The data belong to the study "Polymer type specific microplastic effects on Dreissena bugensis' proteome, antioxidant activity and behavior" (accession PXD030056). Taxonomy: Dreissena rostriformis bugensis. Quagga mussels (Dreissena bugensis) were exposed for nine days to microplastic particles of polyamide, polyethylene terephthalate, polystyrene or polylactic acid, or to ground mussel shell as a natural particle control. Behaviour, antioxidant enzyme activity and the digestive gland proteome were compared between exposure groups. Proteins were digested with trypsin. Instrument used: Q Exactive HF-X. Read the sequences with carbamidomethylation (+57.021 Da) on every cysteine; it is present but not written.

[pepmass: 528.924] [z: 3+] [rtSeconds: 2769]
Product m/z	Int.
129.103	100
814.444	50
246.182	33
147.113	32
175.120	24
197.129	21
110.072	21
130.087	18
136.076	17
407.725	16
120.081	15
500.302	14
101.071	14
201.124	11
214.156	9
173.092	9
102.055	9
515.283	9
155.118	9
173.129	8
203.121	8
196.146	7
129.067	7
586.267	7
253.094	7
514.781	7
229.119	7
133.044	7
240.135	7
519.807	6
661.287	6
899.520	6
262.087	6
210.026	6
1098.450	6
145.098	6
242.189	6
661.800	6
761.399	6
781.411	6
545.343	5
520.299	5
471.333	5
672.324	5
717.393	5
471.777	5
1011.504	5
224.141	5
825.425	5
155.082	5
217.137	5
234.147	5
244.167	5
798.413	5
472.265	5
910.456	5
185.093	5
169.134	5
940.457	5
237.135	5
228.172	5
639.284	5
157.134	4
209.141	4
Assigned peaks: y1 147.113, y2 246.182, y6 781.411, y7 910.456, y8 1011.504, y9²⁺ 586.267, y1-H2O 129.103, y1-NH3 130.087, y2-H2O 228.172, b2-H2O 224.141, b11-H2O²⁺ 661.287, a1 101.071, a2 214.156, immonium E 102.055, immonium C(cam) 133.044, immonium Y 136.076
Ranked matches:
1. QLATCTEEKYDVK - 99%
Calculated monoisotopic mass: 1583.7501 Da
Intensity explained: 40%
Cleavages seen: 6 of 12
Protein match: DZF domain-containing protein (DPMN_110979, A0A9D4QNK2)
Residues: 702-714
Precursor neutral mass: 1583.750 Da